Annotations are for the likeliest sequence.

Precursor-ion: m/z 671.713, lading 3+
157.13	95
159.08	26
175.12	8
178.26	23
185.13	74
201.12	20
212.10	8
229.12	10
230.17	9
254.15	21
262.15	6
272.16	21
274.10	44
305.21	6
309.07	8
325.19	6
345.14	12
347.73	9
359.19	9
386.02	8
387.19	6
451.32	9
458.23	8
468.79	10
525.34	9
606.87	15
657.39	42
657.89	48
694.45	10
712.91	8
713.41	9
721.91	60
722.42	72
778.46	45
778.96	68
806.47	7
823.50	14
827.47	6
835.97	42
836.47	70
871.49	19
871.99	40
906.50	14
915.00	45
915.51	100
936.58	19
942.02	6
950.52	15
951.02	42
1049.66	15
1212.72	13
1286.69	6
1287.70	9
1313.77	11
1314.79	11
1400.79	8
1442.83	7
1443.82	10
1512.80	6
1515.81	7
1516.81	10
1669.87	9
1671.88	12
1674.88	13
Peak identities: 175.12 y1 +R, 262.15 y2 +S, 694.45 y3 +K(tmtpro), 347.73 y3++, 823.50 y4 +E, 936.58 y5 +L, 468.79 y5++, 1049.66 y6 +L, 525.34 y6++, 1212.72 y7 +Y, 606.87 y7++, 1313.77 y8 +T, 657.39 y8++, 1442.83 y9 +E, 721.91 y9++, 778.46 y10++ +I, 835.97 y11++ +D, 871.49 y12++ +A, 915.00 y13++ +S, 950.52 y14++ +A, 185.13 b2 +LA, 272.16 b3 +S, 458.23 b5 +AD, 806.47 y4-NH3, 712.91 y9-H2O++, 254.15 b3-H2O, 325.19 b4-H2O, 157.13 a2, 159.08 internal-AS, 201.12 internal-DI-CO, 229.12 internal-DI, 274.10 internal-SAD, 345.14 internal-ASAD, 387.19 internal-SADI, 305.21 tag ion, 657.89 y8++ 13C, 713.41 y9-H2O++ 13C, 722.42 y9++ 13C, 778.96 y10++ 13C, 836.47 y11++ 13C, 1314.79 y8 13C, 1443.82 y9 13C
Candidate: LASADIETYLLEK(tmtpro)SR (0.99)
Mods: a TMTpro tag on K13; Calculated monoisotopic mass: 2012.1115 Da; Explained intensity: 75%; Bond coverage: 14 of 14; Observed mass: 2012.117 Da

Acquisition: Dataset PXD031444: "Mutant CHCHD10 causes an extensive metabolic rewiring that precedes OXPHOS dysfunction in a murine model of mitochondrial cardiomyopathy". The sample derives from Mus musculus. Recorded for this sample: material: heart. Digestion was done with trypsin. These are HCD spectra acquired on Orbitrap Fusion Lumos.